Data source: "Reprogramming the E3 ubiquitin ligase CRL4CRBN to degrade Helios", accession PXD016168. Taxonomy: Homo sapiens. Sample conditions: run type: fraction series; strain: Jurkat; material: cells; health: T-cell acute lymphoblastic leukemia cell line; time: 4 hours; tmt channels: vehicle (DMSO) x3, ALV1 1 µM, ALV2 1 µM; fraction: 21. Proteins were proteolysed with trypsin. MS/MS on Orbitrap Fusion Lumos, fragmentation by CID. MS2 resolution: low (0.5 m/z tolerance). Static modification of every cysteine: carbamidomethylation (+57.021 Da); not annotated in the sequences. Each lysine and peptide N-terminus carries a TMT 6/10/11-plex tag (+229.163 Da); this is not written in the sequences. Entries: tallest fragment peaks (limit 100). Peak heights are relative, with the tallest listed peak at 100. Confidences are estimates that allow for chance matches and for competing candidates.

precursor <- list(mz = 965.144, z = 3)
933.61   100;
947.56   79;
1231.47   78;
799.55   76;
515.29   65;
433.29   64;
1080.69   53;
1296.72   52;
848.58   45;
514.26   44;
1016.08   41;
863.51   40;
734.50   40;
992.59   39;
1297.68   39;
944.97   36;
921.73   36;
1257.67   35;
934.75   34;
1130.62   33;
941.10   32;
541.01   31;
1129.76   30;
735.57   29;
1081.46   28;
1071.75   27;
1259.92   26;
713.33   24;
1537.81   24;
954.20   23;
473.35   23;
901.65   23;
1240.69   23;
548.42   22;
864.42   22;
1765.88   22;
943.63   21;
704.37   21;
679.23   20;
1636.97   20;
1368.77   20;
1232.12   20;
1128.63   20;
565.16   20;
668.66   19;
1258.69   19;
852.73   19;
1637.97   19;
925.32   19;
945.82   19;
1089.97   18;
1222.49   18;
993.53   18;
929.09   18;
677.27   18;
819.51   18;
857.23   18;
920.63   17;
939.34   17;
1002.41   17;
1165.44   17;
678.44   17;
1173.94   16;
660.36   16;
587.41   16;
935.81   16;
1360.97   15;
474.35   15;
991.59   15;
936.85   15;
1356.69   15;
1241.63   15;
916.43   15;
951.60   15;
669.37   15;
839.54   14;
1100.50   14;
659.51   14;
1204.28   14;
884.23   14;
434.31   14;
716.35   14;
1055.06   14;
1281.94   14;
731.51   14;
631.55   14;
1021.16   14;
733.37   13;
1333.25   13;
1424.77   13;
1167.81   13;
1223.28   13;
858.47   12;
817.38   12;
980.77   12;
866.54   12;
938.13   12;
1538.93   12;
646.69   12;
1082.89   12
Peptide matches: {"TQTVCNFTDGALVQHQ(+0.98)EWDGK": 0.60, "TQTVCNFTDGALVQ(+0.98)HQEWDGK": 0.35}
These differ only in where the modification sits.
Precursor neutral mass: 2892.410 Da
Labelled peaks (best match): 433.29 y2+ | 548.42 y3+ | 734.50 y4+ | 863.51 y5+ | 992.59 y6+ | 1129.76 y7+ | 1257.67 y8+ | 1356.69 y9+ | 799.55 y12++ | 857.23 y13++ | 1167.81 y18++ | 659.51 b4+ | 819.51 b5+ | 933.61 b6+ | 541.01 b7++ | 1296.72 b9+ | 1424.77 b11+ | 1537.81 b12+ | 1636.97 b13+ | 951.60 b15++ | 1016.08 b16++ | 1173.94 b18++ | 1231.47 b19++ | 1259.92 b20++ | 1240.69 y8-NH3+ | 1071.75 b17-H2O++ | 1080.69 b17++ or b7+ | 434.31 y2+ isotope | 864.42 y5+ isotope | 934.75 b6+ isotope | 993.53 y6+ isotope | 1241.63 y8-NH3+ isotope | 1258.69 y8+ isotope | 1297.68 b9+ isotope | 1538.93 b12+ isotope | 1637.97 b13+ isotope